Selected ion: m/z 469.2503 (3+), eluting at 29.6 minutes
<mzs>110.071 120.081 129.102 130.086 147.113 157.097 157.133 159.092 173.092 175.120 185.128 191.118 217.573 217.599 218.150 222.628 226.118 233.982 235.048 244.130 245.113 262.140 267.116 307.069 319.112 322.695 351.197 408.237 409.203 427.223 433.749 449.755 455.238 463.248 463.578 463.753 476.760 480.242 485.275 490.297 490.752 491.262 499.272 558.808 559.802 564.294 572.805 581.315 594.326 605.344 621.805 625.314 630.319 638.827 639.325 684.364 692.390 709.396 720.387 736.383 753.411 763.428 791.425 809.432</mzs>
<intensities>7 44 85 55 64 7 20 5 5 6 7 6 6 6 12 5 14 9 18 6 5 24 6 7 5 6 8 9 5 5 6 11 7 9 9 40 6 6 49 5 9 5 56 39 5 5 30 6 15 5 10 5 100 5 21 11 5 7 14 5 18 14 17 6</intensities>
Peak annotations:
120.081  F immonium
129.102  y1-H2O
130.086  y1-NH3
147.113  y1
222.628  b3²⁺
226.118  int. PQ
244.130  y2-H2O
245.113  y2-NH3
262.140  y2
351.197  b6²⁺
427.223  b3-NH3
455.238  b8-NH3²⁺
463.248  p-H2O³⁺
463.578  p-NH3³⁺
463.753  b8²⁺
480.242  y4
499.272  b9²⁺
559.802  y10²⁺
564.294  b10-NH3²⁺
572.805  b10²⁺
621.805  b11-NH3²⁺
630.319  b11²⁺
684.364  b6-NH3
Best candidate: RMRLSGPQAFDK [99%]
Mods: none | Calculated monoisotopic mass: 1404.7296 Da | Bonds covered: 7 of 11 | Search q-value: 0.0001 | Source protein: Mediator of RNA polymerase II transcription subunit 17 (Med17, Q8VCD5) | Position in protein: 402-413 | Species: Mus musculus | Measured neutral mass: 1404.729 Da | Order not shown by the fragments: R1-M2, L4-G6, P7-Q8

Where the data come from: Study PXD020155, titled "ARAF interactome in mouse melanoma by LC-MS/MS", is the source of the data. The sample derives from Mus musculus. Sample conditions: strain: NRAS-mutated mouse melanoma cells; material: cultured melanoma cells; medium: HAM F-12 with 10% fetal bovine serum; extract: anti-ARAF immunoprecipitation, on-bead tryptic digest. Protease: trypsin. Which instrument and fragmentation? Q Exactive HF-X and HCD.